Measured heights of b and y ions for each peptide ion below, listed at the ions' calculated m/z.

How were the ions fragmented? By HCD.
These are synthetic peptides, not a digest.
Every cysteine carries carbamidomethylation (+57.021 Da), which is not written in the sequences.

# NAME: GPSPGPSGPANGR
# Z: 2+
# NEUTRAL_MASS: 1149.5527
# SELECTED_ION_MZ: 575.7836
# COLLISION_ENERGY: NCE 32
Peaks
[155.0815,11] "b2+"
[175.1190,1] "y1+"
[232.1404,1] "y2+"
[242.1135,10] "b3+"
[286.1510,1] "y6++"
[329.6670,1] "y7++"
[339.1663,2] "b4+"
[346.1833,1] "y3+"
[378.1934,29] "y8++"
[396.1878,4] "b5+"
[406.7041,7] "y9++"
[417.2205,1] "y4+"
[455.2305,100] "y10++"
[498.7465,5] "y11++"
[514.2732,7] "y5+"
[547.2729,1] "y12++"
[571.2947,9] "y6+"
[580.2725,1] "b7+"
[637.2940,1] "b8+"
[658.3267,6] "y7+"
[755.3795,19] "y8+"
[812.4009,18] "y9+"
[909.4537,20] "y10+"
[919.4268,1] "b11+"
[996.4857,12] "y11+"
$$$$

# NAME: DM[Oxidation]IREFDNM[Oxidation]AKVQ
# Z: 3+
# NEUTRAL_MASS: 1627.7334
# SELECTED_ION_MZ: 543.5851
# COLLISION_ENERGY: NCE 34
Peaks
[147.0764,100] "y1+"
[246.1448,50] "y2+"
[263.0696,56] "b2+"
[266.6310,4] "b4++"
[296.6598,6] "y5++"
[331.1523,7] "b5++"
[353.6812,6] "y6++"
[374.2398,41] "y3+"
[376.1537,3] "b3+"
[404.6866,3] "b6++"
[445.2769,83] "y4+"
[462.2000,7] "b7++"
[519.2215,11] "b8++"
[532.2548,11] "b4+"
[549.2502,2] "y9++"
[592.3123,23] "y5+"
[592.7392,8] "b9++"
[627.3008,12] "y10++"
[683.8428,19] "y11++"
[706.3552,9] "y6+"
[741.8394,3] "b12++"
[757.3605,3] "y12++"
[808.3658,15] "b6+"
[821.3822,5] "y7+"
[923.3928,38] "b7+"
[1037.4357,19] "b8+"
[1184.4711,3] "b9+"
[1255.5082,3] "b10+"
$$$$

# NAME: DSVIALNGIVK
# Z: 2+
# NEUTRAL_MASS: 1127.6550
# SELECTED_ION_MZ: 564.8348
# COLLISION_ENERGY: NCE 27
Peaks
[147.1128,8] "y1+"
[203.0663,14] "b2+"
[246.1812,5] "y2+"
[302.1347,44] "b3+"
[359.2653,1] "y3+"
[414.2711,8] "y8++"
[415.2187,13] "b4+"
[416.2867,6] "y4+"
[463.8053,4] "y9++"
[486.2558,7] "b5+"
[530.3297,14] "y5+"
[599.3399,1] "b6+"
[643.4138,38] "y6+"
[714.4509,100] "y7+"
[770.4043,3] "b8+"
[827.5349,84] "y8+"
[883.4883,1] "b9+"
[926.6033,7] "y9+"
$$$$

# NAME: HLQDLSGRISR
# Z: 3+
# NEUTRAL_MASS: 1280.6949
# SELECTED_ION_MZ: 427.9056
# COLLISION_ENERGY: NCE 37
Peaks
[175.1190,100] "y1+"
[251.1503,42] "b2+"
[262.1510,20] "y2+"
[304.1635,4] "b5++"
[338.1985,6] "y6++"
[375.2350,12] "y3+"
[379.2088,8] "b3+"
[394.7405,89] "y7++"
[452.2540,15] "y8++"
[494.2358,21] "b4+"
[516.2833,75] "y9++"
[572.8253,81] "y10++"
[675.3896,6] "y6+"
[903.5007,8] "y8+"
$$$$

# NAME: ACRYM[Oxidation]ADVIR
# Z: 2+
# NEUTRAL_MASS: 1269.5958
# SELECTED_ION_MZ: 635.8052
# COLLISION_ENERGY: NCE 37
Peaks
[175.1190,91] "y1+"
[232.0750,26] "b2+"
[288.2030,10] "y2+"
[349.6411,2] "b5++"
[387.2714,100] "y3+"
[388.1761,22] "b3+"
[442.6731,8] "b7++"
[502.2984,8] "y4+"
[573.3355,21] "y5+"
[720.3709,4] "y6+"
[769.3120,2] "b6+"
[883.4342,6] "y7+"
[884.3389,24] "b7+"
$$$$

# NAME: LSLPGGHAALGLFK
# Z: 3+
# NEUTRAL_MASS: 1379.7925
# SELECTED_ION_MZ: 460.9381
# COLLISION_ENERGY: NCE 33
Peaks
[147.1128,37] "y1+"
[201.1234,23] "b2+"
[204.1363,4] "y3++"
[294.1812,14] "y2+"
[428.7556,5] "y8++"
[457.2664,5] "y9++"
[464.2867,9] "y4+"
[485.7771,9] "y10++"
[534.3035,100] "y11++"
[590.8455,7] "y12++"
[634.3615,5] "y13++"
[648.4079,6] "y6+"
[719.4450,10] "y7+"
[970.5469,8] "y10+"
[1067.5996,6] "y11+"
$$$$

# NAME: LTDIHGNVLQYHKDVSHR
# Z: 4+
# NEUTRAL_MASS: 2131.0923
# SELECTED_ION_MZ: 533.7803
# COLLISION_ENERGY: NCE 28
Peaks
[175.1190,7] "y1+"
[215.1390,13] "b2+"
[290.6581,2] "b5++"
[439.7332,3] "y7++"
[498.2783,3] "y4+"
[521.2649,7] "y8++"
[563.9571,37] "y14+++"
[580.3090,5] "b5+"
[585.2941,3] "y9++"
[601.6518,19] "y15+++"
[613.3052,7] "y5+"
[639.9941,44] "y16+++"
[641.8362,6] "y10++"
[673.6767,100] "y17+++"
[691.3704,2] "y11++"
[741.4002,8] "y6+"
[748.3918,3] "y12++"
[751.3734,2] "b7+"
[776.9026,24] "y13++"
[845.4321,10] "y14++"
[850.4418,6] "b8+"
$$$$

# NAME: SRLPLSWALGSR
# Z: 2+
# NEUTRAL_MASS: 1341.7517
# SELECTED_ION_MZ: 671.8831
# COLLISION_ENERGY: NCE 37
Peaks
[175.1190,27] "y1+"
[244.1404,47] "b2+"
[262.1510,3] "y2+"
[319.1725,8] "y3+"
[357.2245,13] "b3+"
[420.7400,3] "b7++"
[432.2565,9] "y4+"
[456.2585,6] "b8++"
[493.7745,11] "y9++"
[503.2936,13] "y5+"
[550.3166,3] "y10++"
[567.3613,6] "b5+"
[628.3671,5] "y11++"
[654.3933,16] "b6+"
[689.3729,15] "y6+"
[776.4050,38] "y7+"
[840.4727,12] "b7+"
[889.4890,18] "y8+"
[911.5098,28] "b8+"
[986.5418,100] "y9+"
[1024.5939,9] "b9+"
[1081.6152,11] "b10+"
[1099.6259,39] "y10+"
[1168.6473,5] "b11+"
$$$$

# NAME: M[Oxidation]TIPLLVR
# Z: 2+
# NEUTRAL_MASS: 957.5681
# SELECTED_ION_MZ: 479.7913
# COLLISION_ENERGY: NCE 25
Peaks
[175.1190,2] "y1+"
[249.0903,25] "b2+"
[274.1874,1] "y2+"
[299.2078,13] "y5++"
[355.7498,1] "y6++"
[362.1744,21] "b3+"
[387.2714,2] "y3+"
[459.2272,1] "b4+"
[500.3555,2] "y4+"
[572.3112,1] "b5+"
[597.4083,100] "y5+"
[685.3953,1] "b6+"
[710.4923,11] "y6+"
[784.4637,1] "b7+"
[811.5400,3] "y7+"
$$$$